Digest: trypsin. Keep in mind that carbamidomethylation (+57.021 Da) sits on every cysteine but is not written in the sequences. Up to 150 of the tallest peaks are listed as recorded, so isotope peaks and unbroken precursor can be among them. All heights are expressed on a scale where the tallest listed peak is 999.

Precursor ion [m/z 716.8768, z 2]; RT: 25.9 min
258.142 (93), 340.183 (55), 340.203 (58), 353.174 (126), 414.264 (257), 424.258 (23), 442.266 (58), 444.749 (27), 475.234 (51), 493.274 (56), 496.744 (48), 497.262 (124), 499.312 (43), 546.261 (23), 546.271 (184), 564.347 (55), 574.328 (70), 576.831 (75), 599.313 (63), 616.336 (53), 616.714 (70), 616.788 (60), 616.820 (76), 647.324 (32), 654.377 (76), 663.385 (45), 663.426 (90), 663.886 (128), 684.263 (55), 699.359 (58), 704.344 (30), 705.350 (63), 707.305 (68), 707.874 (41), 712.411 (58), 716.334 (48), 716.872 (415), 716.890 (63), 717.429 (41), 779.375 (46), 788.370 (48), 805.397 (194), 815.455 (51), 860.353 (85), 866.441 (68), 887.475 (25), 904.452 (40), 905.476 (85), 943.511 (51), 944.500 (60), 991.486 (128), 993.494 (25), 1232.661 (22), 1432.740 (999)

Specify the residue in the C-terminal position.
Arginine, symbol R.

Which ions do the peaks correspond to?
b3+ (258.142) | b5-H2O+ (424.258) | b5+ (442.266) | y3+ (475.234) | y4+ (546.271) | y12++ (616.820) | y5+ (647.324) | y6+ (704.344) | precursor-H2O++ (707.874) | precursor++ (716.872) | y7-NH3+ (788.370) | y7+ (805.397) | b10+ (887.475) | y8+ (904.452) | y9+ (991.486) | y12+ (1232.661) | precursor+ (1432.740)

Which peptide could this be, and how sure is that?
SIGALSVTGTAHYR [near certain, 99%]

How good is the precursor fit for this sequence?
Error -5.6 ppm vs. calculated m/z 716.8808.

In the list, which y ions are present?
y3, y4, y5, y6, y7, y8, y9 and y12.